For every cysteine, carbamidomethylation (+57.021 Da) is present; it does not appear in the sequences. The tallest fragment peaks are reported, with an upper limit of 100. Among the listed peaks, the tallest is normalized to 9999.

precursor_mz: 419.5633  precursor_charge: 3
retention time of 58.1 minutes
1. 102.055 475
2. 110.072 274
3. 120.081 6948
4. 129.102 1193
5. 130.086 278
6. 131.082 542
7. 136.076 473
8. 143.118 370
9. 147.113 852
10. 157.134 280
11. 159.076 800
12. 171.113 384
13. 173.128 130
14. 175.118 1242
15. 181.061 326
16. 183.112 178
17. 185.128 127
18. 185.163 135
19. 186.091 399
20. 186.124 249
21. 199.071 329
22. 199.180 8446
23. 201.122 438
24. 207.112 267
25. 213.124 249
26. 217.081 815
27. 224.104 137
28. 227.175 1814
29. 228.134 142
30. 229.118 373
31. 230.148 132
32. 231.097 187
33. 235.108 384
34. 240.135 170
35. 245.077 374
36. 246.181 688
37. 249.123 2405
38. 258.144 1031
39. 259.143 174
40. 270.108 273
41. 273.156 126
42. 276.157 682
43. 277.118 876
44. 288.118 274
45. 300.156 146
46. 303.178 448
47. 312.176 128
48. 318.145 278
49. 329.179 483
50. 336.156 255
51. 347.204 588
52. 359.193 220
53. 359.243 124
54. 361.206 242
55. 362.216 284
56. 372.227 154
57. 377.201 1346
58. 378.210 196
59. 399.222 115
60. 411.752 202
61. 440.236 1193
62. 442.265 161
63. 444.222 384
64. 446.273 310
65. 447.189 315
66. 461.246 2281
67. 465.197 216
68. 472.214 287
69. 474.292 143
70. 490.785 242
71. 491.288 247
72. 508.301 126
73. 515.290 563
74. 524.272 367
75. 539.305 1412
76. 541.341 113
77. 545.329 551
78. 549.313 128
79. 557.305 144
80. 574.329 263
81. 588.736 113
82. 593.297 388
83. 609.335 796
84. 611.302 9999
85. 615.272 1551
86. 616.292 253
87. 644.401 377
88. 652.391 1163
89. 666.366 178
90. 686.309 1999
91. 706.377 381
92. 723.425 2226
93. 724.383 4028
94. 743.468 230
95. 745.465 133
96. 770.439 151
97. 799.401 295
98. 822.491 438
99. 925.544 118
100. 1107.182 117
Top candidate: FESAVALVHQR [almost certain]
Mods: none; Calculated mass: 1255.6673 Da; Matched intensity: 29%; Bonds covered: 8 of 10; Neutral mass: 1255.668 Da
Matched peaks:
- 175.118: y1 +R
- 303.178: y2 +Q
- 440.236: y3 +H
- 539.305: y4 +V
- 652.391: y5 +L
- 723.425: y6 +A
- 362.216: y6 2+
- 822.491: y7 +V
- 411.752: y7 2+
- 490.785: y9 2+ +SA
- 277.118: b2 +FE
- 249.123: a2
- 336.156: a3
- 240.135: internal-SAV-H2O
- 258.144: internal-SAV
- 270.108: internal-ESA-H2O
- 288.118: internal-ESA
- 102.055: imm. E
- 110.072: imm. H
- 120.081: imm. F
- 491.288: y9 2+ M+1
Further peaks fit a co-eluting peptide: IISFTEK [z=2] - y1 147.113, b2 227.175, y2 276.157, y3 377.201, y4 524.272, y5 611.302, y6 724.383

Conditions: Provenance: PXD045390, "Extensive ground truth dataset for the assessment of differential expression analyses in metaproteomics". Proteolysis: trypsin. Instrument used: Orbitrap Exploris 480. Fragmentation used: HCD.